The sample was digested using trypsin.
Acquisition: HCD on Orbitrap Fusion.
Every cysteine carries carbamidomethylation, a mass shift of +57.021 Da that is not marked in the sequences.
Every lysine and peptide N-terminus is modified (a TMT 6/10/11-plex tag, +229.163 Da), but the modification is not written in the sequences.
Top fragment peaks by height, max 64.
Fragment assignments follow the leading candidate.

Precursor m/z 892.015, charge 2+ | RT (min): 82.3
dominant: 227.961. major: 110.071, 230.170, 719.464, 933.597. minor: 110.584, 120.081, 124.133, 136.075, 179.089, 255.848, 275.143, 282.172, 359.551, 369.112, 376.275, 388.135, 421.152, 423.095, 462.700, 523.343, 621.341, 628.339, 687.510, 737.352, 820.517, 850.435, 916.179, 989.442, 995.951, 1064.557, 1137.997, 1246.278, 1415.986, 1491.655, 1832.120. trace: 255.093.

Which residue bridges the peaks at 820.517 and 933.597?
The step is 113.080; leucine or isoleucine (L/I) has residue mass 113.084 and matches it.

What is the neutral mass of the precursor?
(m/z − 1.00728) × 2 = 1782.015 Da.

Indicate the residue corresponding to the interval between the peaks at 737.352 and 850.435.
The peaks are 113.083 apart, matching leucine or isoleucine (L/I) with residue mass 113.084.

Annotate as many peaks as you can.
376.275 = y1 +K; 523.343 = y2 +F; 719.464 = y4 +PV; 820.517 = y5 +T; 933.597 = y6 +L; 737.352 = b4; 850.435 = b5 +I; 1064.557 = b7 +LT; 421.152 = int. PYC; 120.081 = immonium F; 136.075 = immonium Y; 230.170 = intact tag

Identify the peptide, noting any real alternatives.
SPYCILTPVFK
Reliability: 0.99

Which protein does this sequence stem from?
Nuclear pore complex protein Nup50 (Nup50, Q7K0D8), residues 217 to 227.

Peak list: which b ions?
b4, b5 and b7.

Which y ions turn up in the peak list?
y1, y2, y4, y5 and y6.

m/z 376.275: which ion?
m/z: 376.275 | Ion: y1 | Description: the last residue (K), charge 1+